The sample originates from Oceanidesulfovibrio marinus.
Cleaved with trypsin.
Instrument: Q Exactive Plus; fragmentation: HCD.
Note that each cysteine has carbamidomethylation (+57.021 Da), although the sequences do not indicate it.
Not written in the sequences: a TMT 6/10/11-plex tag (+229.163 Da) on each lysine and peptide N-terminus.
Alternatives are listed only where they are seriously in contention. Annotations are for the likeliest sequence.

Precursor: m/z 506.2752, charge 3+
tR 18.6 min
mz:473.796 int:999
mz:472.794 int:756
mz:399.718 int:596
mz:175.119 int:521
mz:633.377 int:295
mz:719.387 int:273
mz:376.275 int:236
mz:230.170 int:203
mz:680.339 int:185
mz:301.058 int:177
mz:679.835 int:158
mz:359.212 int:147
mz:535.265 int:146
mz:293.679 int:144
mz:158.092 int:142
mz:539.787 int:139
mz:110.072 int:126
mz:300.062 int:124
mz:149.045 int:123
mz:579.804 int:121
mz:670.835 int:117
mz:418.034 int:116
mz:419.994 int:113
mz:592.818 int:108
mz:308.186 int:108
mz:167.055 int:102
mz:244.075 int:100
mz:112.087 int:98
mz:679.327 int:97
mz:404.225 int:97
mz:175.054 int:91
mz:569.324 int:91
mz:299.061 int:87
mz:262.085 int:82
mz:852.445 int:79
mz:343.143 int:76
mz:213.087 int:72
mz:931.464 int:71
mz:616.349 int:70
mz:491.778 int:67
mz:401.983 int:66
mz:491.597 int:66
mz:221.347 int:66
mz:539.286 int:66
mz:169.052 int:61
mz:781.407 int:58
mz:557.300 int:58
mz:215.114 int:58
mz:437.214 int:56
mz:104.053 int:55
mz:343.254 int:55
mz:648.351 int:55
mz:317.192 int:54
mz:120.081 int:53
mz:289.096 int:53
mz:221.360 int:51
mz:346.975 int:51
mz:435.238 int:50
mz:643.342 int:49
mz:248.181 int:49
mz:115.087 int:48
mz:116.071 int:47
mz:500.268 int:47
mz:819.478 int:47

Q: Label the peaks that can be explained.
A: y1+ +R 175.119; y4+ +ATG 404.225; y5+ +M 535.265; y6+ +I 648.351; y7+ +A 719.387; y9+ +PD 931.464; y11++ +AR 579.804; b1+ +E 359.212; b3++ +AR 293.679; b5++ +PD 399.718; b6++ +A 435.238; b7++ +I 491.778; b8++ +M 557.300; b9++ +A 592.818; b10++ +T 643.342; y1-NH3+ 158.092; y2-NH3+ 215.114; b3-NH3+ 569.324; b5-NH3+ 781.407; b6-NH3+ 852.445; precursor-H2O+++ 500.268; imm M 104.053; imm R-NH3 112.087; intact tag 230.170

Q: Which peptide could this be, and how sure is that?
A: EARPDAIMATGR (0.99)